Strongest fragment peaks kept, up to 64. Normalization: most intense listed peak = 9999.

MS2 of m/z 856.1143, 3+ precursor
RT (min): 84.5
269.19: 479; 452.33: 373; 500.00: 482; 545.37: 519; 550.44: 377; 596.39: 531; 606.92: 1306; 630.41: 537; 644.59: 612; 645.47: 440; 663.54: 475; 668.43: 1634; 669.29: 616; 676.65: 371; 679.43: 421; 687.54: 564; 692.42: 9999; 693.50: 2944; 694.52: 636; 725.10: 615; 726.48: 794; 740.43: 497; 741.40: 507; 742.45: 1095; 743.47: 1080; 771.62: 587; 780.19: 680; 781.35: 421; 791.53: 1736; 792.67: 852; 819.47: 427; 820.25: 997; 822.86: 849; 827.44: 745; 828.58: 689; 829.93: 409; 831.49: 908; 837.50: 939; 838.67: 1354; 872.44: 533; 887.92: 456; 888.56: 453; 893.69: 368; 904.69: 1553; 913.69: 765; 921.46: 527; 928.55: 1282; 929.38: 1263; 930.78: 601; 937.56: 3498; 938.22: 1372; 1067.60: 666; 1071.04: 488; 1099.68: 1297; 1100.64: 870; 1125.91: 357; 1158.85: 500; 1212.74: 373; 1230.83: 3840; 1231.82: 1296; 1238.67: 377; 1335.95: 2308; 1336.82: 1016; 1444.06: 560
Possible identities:
1) RSLLSGEETGSLPGNYLVPIYSGR as its M+1 isotope 0.90
Elemental formula: C113H181N31O37
Monoisotopic mass: 2564.3235 Da
Matched intensity: 63%
Measured neutral mass: 2565.321 Da (M+1 peak)
Order not fixed by the main ion series: R1-E8, T9-S11, G14-N15, P19-R24
Ion assignments:
ion	m/z
b4-H2O	452.33
b6-H2O	596.39
b12-H2O(2+)	606.92
y12(2+)	668.43
y6	692.42
y6 iso1	693.50
y13(2+)	725.10
b7-NH3	726.48
y7	791.53
y7 iso1	792.67
b16-H2O(2+) or b16-NH3(2+)	822.86
b16(2+)	831.49
y16-H2O(2+)	838.67
b8	872.44
y8	904.69
b18-H2O(2+)	928.55
b18(2+)	937.56
y9	1067.60
b11-H2O	1099.68
b12-H2O	1212.74
b12	1230.83
b12 iso1	1231.82
y11	1238.67
y12	1335.95
y12 iso1	1336.82

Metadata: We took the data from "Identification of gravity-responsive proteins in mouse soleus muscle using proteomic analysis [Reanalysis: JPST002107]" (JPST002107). Sample origin: Mus musculus. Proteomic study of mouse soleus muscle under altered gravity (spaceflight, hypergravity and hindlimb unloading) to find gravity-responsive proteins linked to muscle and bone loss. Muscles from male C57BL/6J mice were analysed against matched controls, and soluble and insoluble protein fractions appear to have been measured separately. Enzyme: trypsin. Acquisition details: instrument LTQ Orbitrap Elite, fragmentation CID. Fragment m/z values are accurate only to about 0.5.